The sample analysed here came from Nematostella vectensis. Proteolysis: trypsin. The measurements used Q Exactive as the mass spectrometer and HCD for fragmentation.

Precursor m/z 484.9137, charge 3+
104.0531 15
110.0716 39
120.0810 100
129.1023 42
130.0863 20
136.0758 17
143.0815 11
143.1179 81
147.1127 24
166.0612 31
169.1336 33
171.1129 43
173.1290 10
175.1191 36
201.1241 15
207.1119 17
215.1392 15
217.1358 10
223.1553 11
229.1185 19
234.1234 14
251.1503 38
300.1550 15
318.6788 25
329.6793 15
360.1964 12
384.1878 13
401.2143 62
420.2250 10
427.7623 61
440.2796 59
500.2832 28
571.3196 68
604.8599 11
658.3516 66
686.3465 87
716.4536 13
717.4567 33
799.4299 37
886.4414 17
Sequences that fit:
1. FSGKFPMPGRDTI	0.90
Modified residues: none
Explained intensity: 20%
Bonds covered: 3 of 12
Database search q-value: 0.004
Protein: Serine hydroxymethyltransferase (NEMVEDRAFT_v1g129467, A7SS63)
Species: Nematostella vectensis
Precursor neutral mass: 1451.719 Da
Residues whose order the peaks leave open: F1-K4, P6-M7, P8-I13
Annotated peaks:
immonium M	104.0531
immonium F	120.0810
a2+	207.1119
y2-H2O+	215.1392
y6++	329.6793
b4+	420.2250
y6+	658.3516
y8+	886.4414